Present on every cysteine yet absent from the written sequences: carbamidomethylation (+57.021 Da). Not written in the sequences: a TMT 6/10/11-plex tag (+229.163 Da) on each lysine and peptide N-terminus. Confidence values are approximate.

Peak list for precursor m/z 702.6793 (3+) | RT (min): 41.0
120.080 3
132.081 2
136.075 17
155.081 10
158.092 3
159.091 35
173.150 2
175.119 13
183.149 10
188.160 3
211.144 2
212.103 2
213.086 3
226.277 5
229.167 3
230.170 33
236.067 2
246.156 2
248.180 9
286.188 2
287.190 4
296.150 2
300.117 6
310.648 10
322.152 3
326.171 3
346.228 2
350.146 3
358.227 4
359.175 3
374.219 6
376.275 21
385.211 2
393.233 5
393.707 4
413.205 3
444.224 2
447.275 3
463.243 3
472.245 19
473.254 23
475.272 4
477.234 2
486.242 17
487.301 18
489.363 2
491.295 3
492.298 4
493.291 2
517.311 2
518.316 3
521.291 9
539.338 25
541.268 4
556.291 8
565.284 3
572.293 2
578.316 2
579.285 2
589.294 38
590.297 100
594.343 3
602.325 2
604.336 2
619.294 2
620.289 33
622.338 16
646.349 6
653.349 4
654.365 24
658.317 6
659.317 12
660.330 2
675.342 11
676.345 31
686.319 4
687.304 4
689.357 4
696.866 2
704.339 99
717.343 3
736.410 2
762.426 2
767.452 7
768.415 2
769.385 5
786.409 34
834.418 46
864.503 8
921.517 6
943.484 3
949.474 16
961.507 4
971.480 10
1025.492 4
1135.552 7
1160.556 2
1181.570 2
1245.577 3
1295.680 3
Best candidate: YQTPDHWYPSDLQAR
Assignment confidence: firm
Molecular formula: C93[13C]4H137N24[15N]O28; Calculated mass: 2105.0169 Da; Precursor error: -0.4 ppm; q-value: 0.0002; Measured neutral mass: 2105.016 Da
Matched peaks: 136.075 -> imm(Y) | 158.092 -> y1-17 | 159.091 -> imm(W) | 175.119 -> y1 | 230.170 -> tag ion | 246.156 -> y2 | 300.117 -> int. PSD | 350.146 -> int. PDH | 393.233 -> b1 | 393.707 -> y7^2 | 413.205 -> int. PSDL | 477.234 -> b6-18^2 | 486.242 -> b6^2 | 487.301 -> y4 | 521.291 -> b2 | 579.285 -> b7^2 | 594.343 -> a3 | 602.325 -> y5 | 622.338 -> b3 | 689.357 -> y6 | 769.385 -> y7-17 | 786.409 -> y7 | 834.418 -> b5 | 943.484 -> a6 | 949.474 -> y8 | 971.480 -> b6 | 1135.552 -> y9

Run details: The sample was prepared from Homo sapiens. Conditions of this sample: strain: SaOS-2; material: osteosarcoma cells; tmt mix: MST4 overexpression and empty vector control, three replicates each. Digestion was done with trypsin. Instrument = Orbitrap Fusion; fragmentation = HCD.